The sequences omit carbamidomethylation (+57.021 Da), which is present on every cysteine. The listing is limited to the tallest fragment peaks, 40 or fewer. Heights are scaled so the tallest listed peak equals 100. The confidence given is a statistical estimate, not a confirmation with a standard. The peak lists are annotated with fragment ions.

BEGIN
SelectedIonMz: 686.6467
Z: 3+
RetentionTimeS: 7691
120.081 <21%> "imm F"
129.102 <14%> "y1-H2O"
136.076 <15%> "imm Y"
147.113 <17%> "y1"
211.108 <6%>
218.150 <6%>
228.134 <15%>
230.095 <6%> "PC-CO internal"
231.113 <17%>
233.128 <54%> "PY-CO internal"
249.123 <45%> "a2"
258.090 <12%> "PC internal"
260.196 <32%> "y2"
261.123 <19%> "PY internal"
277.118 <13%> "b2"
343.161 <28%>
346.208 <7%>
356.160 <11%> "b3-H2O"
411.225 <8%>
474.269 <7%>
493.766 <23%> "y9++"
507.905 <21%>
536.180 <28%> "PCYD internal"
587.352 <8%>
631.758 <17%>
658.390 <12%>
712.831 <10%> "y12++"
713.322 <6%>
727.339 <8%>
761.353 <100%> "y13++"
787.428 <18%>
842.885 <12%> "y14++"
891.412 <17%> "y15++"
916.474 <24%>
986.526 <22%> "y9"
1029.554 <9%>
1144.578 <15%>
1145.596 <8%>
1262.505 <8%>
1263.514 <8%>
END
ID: EFPYPCYDPATREGDLK
Reliability: good
Could also be: none found
Mods: only the fixed ones; Theoretical neutral mass: 2056.9200 Da; Precursor mass error: -0.9 ppm; Intensity explained: 65%; Cleavages seen: 7 of 16

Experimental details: Organism of origin: Homo sapiens. The sample: material: colorectal tissue, microdissected cells (FFPE); clinical group: normal mucosa. Cleavage enzyme: trypsin. Peptides were fragmented with HCD.